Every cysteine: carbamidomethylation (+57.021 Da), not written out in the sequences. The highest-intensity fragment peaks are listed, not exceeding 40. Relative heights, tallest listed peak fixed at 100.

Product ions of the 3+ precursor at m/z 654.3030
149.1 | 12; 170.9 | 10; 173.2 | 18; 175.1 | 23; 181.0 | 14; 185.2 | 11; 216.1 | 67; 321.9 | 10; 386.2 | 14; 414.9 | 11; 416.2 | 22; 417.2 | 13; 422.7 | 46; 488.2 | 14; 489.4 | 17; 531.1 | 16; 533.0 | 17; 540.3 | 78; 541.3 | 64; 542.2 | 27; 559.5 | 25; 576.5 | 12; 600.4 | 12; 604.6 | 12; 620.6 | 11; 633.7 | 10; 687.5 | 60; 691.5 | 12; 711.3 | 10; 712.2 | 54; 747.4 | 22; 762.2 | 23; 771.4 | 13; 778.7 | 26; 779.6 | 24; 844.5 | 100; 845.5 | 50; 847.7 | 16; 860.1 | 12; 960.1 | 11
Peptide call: SQTSPSPGFNNPGMAAQNR
Confidence in the match: secure
Formula: C80H125N27O29S
Monoisotopic mass: 1959.8857 Da
Explained intensity: 43%
Order taken from the database: S1-Q2, T3-S6, P7-N11, G13-A15, Q17-N18
Peaks accounted for: y1 at 175.1, b2 at 216.1, b4-H2O at 386.2, y3 at 417.2, y8(2+) at 422.7, y4 at 488.2, b11(2+) or y5 at 559.5, y13(2+) at 687.5, y7 at 747.4, y8 at 844.5, y8 M+1 at 845.5

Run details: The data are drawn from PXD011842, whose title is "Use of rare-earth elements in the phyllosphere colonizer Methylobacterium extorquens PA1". Species: Methylorubrum extorquens PA1. The sample: strain: PA1; material: bacterial cells. The digestion used trypsin. For these measurements the instrument was Orbitrap Fusion and fragmentation was done by HCD. The fragment scans are low resolution (about ±0.5 m/z).